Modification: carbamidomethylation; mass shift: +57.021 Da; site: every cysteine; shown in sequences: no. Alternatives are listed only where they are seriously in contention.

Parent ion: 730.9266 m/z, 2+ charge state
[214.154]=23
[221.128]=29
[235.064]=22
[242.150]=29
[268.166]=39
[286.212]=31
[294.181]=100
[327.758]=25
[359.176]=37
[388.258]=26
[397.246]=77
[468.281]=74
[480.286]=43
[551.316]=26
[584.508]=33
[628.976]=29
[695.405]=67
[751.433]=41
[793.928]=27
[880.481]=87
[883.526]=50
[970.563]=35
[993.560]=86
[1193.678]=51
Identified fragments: [(294.181, "y2 +FK"), (480.286, "y4 +SV"), (551.316, "y5 +A"), (751.433, "y7 +SI"), (880.481, "y8 +E"), (993.560, "y9 +L"), (1193.678, "y10 +K[+72.0211]"), (695.405, "y12++ +PV"), (268.166, "b3 +APV"), (468.281, "b4 +K[+72.0211]"), (397.246, "internal PVK[+72.0211]")]
Rank 1: APVK[+72.0211]LESIASVFK, 75%
Precursor neutral mass: 1459.839 Da

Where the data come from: organism=Homo sapiens. The study asks whether the sirtuins SIRT1 and SIRT3 remove lysine lactylation (Kla) and which proteins they target. Proteins from wild-type, SIRT1 knockout and SIRT3 knockout HepG2 cells were digested, and lactylated or acetylated peptides were enriched with pan-specific antibodies and quantified. Experimental condition: strain: HepG2; material: cells; health: hepatoblastoma; genotype: SIRT1 knockout; extract: lysine lactylation peptide enrichment (pan anti-Kla). Protease for the digest: trypsin. Fragmentation: HCD; instrument: Q Exactive HF.